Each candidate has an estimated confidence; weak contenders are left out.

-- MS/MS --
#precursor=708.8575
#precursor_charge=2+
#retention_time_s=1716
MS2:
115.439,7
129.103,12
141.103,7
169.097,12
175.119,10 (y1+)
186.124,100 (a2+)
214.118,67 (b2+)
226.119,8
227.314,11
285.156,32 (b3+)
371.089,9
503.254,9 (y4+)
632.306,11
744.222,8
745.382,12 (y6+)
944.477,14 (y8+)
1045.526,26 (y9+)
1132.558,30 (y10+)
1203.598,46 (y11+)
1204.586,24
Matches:
1. NVASTAQLEQAER 0.99
Error: -0.0 ppm; Cleavages seen: 7 of 12; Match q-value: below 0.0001; From protein: Efflux transporter, RND family, MFP subunit (Pden_2654, A1B5E7); Location: 136-148; Organism: Paracoccus denitrificans

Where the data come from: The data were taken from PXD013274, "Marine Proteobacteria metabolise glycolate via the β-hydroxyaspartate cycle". Organism: Paracoccus denitrificans PD1222. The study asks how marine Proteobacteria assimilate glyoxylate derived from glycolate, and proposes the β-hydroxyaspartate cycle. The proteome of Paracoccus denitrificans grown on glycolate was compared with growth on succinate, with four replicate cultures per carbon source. Experimental condition: strain: PD1222; material: cells; time: mid-exponential phase; extract: SDS lysate, tryptic peptides (SP3). enzyme=trypsin. Instrument of acquisition: Q Exactive.